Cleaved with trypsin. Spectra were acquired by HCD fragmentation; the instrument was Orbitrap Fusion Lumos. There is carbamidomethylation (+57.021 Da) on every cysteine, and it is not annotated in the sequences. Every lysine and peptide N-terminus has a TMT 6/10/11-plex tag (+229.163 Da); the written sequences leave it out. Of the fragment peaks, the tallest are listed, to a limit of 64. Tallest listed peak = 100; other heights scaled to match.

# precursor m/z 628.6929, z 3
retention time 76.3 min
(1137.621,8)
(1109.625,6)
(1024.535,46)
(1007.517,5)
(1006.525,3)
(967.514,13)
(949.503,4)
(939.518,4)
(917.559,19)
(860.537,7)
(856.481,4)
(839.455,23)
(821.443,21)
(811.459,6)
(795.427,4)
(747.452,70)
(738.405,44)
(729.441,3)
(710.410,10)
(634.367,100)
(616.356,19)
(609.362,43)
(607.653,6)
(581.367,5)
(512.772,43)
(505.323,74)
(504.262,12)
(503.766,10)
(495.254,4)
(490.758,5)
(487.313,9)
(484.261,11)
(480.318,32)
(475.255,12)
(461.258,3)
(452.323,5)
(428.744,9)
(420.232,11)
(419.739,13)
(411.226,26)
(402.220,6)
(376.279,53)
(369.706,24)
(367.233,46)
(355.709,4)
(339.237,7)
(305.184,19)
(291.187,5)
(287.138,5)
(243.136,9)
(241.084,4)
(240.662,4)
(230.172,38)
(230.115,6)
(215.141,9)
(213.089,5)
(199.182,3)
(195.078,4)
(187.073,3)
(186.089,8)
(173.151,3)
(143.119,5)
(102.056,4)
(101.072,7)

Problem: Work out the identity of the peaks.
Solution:
y1 376.279
y2 505.323
y3 634.367
y4 747.452
y5 860.537
y6 917.559
b1 367.233
b2 480.318
b2(2+) 240.662
b3 609.362
b3(2+) 305.184
b4 738.405
b4(2+) 369.706
b5 839.455
b5(2+) 420.232
b6 967.514
b6(2+) 484.261
b7 1024.535
b7(2+) 512.772
b8 1137.621
y2-H2O 487.313
y3-H2O 616.356
y4-H2O 729.441
b5-H2O 821.443
b5-H2O(2+) 411.226
b6-H2O 949.503
b6-H2O(2+) 475.255
b7-H2O 1006.525
b7-NH3 1007.517
b7-H2O(2+) 503.766
b7-NH3(2+) 504.262
a1 339.237
a2 452.323
a3 581.367
a4 710.410
a5 811.459
a6 939.518
a8 1109.625
int. QG 186.089
int. LE-CO 215.141
int. TQ 230.115
int. LE 243.136
int. TQG 287.138
imm(Q) 101.072
imm(E) 102.056
whole tag 230.172

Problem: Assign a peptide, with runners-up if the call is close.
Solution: HLEETQGLLEEK
Confidence: firm, 99%
Other candidates: none close

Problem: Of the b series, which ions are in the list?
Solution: b1, b2, b3, b4, b5, b6, b7 and b8.